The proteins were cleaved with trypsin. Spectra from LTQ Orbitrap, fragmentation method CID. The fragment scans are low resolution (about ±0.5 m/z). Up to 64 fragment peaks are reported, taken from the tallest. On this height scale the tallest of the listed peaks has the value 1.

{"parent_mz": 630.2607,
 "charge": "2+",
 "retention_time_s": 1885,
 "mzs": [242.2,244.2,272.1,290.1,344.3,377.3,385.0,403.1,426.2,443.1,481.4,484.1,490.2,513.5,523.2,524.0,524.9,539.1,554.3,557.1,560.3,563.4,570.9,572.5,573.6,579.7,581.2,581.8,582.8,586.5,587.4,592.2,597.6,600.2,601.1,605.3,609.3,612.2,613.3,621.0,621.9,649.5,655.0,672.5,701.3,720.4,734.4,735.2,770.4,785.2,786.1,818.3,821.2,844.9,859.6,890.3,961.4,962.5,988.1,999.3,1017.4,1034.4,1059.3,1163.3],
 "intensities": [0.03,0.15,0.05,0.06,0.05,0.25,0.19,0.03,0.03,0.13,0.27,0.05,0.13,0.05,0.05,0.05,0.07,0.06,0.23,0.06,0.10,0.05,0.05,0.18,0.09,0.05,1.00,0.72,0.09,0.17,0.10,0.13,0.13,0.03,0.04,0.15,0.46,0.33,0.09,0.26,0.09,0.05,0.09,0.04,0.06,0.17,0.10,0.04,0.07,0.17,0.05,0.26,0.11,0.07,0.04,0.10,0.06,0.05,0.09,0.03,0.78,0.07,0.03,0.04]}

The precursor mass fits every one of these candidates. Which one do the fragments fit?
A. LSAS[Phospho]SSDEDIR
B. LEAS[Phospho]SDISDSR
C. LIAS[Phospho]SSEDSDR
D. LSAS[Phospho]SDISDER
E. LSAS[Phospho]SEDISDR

Result: E, LSAS[Phospho]SEDISDR.

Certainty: 85%
Close rivals: LSASS[Phospho]EDISDR 10%
Fragment assignments, assuming the first: 581.2 is precursor-H3PO4++, 481.4 is y(9)-H3PO4++, 377.3 is y(3), 785.2 is b(8)-H3PO4, 244.2 is a(3), 605.3 is y(5), 490.2 is y(4), 821.2 is y(7), 734.4 is y(6), 890.3 is y(8)-H3PO4, 988.1 is y(8), 770.4 is b(7), 524.9 is y(10)-H3PO4++, 290.1 is y(2), 961.4 is y(9)-H3PO4, 557.1 is b(6)-H3PO4, 786.1 is b(8)-H3PO4 isotope, 962.5 is y(9)-H3PO4 isotope, 672.5 is b(7)-H3PO4, 1059.3 is y(9)